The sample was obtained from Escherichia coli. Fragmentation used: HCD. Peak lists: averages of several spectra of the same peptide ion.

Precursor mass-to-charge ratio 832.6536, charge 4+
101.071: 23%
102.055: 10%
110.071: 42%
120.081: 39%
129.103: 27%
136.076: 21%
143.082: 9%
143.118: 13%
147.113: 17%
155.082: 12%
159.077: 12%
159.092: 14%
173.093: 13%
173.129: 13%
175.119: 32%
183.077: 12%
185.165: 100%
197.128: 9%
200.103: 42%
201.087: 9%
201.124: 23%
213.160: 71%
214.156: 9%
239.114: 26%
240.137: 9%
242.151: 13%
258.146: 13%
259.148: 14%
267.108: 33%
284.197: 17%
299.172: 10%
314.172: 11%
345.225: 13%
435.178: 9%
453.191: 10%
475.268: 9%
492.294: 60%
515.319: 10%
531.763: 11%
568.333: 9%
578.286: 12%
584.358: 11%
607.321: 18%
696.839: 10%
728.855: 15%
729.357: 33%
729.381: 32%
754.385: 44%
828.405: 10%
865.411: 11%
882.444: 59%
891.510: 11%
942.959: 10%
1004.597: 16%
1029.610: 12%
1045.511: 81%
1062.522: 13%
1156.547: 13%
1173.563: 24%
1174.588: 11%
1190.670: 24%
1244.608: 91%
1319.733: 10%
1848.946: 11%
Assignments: 175.119 [y1 +R] | 345.225 [y3 +GL] | 492.294 [y4 +F] | 607.321 [y5 +D] | 754.385 [y6 +F] | 882.444 [y7 +Q] | 1045.511 [y8 +Y] | 1173.563 [y9 +Q] | 1244.608 [y10 +A] | 475.268 [y4-NH3] | 1156.547 [y9-NH3] | 578.286 [y9-H2O++] | 828.405 [prec-NH3++++] | 240.137 [int ISG-H2O] | 242.151 [int AVA] | 258.146 [int ISG] | 299.172 [int VAQ] | 101.071 [imm. Q] | 102.055 [imm. E] | 120.081 [imm. F] | 136.076 [imm. Y]
Best candidate: KM[Oxidation]M[Oxidation]PISGGFANKTQNFEAVAQYQFDFGLR
Match probability: 85%
Could also be: something unlisted (confidence 15%)
PTMs: oxidation on M2 and oxidation on M3
Elemental formula: C149H223N39O44S2
Monoisotopic mass: 3326.5853 Da
Backbone bonds with an ion: 9 of 28
Residues whose order the peaks leave open: K1-V19, G27-L28